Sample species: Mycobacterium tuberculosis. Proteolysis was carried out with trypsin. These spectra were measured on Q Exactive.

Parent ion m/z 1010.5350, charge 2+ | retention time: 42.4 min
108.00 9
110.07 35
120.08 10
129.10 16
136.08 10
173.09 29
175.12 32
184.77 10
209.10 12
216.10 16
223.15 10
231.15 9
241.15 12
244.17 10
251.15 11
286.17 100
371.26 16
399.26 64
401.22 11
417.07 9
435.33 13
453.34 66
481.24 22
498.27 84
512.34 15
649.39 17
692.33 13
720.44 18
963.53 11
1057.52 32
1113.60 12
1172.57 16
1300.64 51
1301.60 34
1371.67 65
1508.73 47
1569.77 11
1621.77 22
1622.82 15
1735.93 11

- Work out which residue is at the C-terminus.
  R, arginine.

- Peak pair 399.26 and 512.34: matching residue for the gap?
  The match is leucine or isoleucine (L/I): gap 113.08, residue mass 113.08.

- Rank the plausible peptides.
  TAIIIHAGADNFANIPPER - firm, 99%

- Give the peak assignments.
  175.12: y1 | 401.22: y3 | 498.27: y4 | 1172.57: y10 | 1300.64: y12 | 1371.67: y13 | 1508.73: y14 | 173.09: b2 | 286.17: b3 | 399.26: b4 | 512.34: b5 | 649.39: b6 | 720.44: b7 | 963.53: b10 | 481.24: y4-NH3 | 371.26: a4 | 209.10: internal HA | 223.15: internal IH-CO | 251.15: internal IH | 110.07: H immonium | 120.08: F immonium

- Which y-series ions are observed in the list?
  y1, y3, y4, y10, y12, y13 and y14.